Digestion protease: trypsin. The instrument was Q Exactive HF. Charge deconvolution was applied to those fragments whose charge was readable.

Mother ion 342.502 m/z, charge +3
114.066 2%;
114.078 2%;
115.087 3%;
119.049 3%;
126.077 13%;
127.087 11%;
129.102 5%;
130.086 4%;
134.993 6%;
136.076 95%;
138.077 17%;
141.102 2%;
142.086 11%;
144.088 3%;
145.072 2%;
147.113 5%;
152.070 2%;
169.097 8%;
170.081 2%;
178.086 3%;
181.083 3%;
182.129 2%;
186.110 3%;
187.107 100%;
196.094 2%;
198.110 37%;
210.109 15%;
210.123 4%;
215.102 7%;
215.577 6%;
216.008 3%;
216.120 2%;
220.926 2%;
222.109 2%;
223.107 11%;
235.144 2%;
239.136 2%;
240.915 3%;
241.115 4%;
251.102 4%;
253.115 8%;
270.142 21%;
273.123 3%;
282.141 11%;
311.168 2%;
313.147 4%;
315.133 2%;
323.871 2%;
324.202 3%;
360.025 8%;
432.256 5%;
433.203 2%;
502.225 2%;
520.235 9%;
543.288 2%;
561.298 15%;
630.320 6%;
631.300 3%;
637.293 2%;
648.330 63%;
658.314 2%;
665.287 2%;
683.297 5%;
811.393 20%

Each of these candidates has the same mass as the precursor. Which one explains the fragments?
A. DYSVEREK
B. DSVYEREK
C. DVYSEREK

Answer: C (DVYSEREK). Ion types: b and y; matched: 3 for A, 3 for B and 6 for C.

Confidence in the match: 0.99
Fragment matches: 129.102 -> y1-H2O, 130.086 -> y1-NH3, 136.076 -> immonium Y, 147.113 -> y1, 187.107 -> a2, 215.102 -> b2, 223.107 -> int. YS-CO, 251.102 -> int. YS, 432.256 -> y3, 502.225 -> int. SERE, 543.288 -> y4-H2O, 561.298 -> y4, 630.320 -> y5-H2O, 631.300 -> y5-NH3, 648.330 -> y5, 811.393 -> y6